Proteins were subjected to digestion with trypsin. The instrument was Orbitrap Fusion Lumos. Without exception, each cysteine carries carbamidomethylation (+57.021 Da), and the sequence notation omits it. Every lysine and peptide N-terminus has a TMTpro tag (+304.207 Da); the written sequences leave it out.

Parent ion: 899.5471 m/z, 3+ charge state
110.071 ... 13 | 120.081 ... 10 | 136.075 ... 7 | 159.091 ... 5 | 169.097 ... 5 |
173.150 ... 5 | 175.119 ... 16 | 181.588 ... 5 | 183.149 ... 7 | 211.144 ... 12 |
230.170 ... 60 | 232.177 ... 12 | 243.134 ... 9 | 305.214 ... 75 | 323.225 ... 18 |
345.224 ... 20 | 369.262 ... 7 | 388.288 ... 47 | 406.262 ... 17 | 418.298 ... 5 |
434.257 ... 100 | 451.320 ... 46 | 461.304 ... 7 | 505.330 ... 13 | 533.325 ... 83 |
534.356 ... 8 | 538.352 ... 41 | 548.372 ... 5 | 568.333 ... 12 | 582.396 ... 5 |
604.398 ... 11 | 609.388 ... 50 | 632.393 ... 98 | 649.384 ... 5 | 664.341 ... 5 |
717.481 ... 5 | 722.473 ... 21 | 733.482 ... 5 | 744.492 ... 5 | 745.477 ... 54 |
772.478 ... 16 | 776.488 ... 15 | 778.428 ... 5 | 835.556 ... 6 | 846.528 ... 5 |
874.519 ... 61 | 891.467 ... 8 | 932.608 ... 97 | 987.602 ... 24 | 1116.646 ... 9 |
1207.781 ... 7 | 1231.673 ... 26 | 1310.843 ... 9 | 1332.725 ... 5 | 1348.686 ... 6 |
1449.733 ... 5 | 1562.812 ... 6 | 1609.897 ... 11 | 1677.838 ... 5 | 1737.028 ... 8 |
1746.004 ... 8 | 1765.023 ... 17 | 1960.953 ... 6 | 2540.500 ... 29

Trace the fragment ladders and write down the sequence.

The precursor appears at m/z 899.5471 with charge 3+; its neutral mass is 2695.619 Da.

Here is the y series, read from the C-terminus and starting from water plus a proton (19.018):
y1 451.320: +432.302 = K(+304.21)
y2 538.352: +87.032 = S
y3 609.388: +71.036 = A
y4 722.473: +113.085 = L/I
y5 835.556: +113.083 = L/I
y6 932.608: +97.052 = P
From: last y ion; to: whole peptide (MH+); difference: 1764.02 = an unresolved gap

Starting from a proton (1.007), the b series reads from the N-terminus:
b1 434.257: +433.250 = E with the terminal +304.21
b2 533.325: +99.068 = V
b3 632.393: +99.068 = V
b4 745.477: +113.084 = L/I
b5 874.519: +129.042 = E
b6 987.602: +113.083 = L/I
b7 1116.646: +129.044 = E
b8 1231.673: +115.027 = D
b9 1332.725: +101.052 = T
b10 1765.023: +432.298 = K(+304.21)

The peptide assignment is EVVIEIEDTKPLLASK, for which the calculated mass is 2695.619 Da. Note that the steps do not separate L from I.

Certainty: secure, 99%
Assigned peaks:
451.320,y1
538.352,y2
609.388,y3
722.473,y4
835.556,y5
932.608,y6
733.482,y8(2+)
434.257,b1
533.325,b2
632.393,b3
745.477,b4
874.519,b5
987.602,b6
1116.646,b7
1231.673,b8
1332.725,b9
1765.023,b10
406.262,a1
505.330,a2
604.398,a3
717.481,a4
846.528,a5
1737.028,a10
183.149,internal PL-CO
211.144,internal PL
243.134,internal IE
534.356,internal TK
649.384,internal DTK
744.492,internal TKPL
778.428,internal EDTK
305.214,intact tag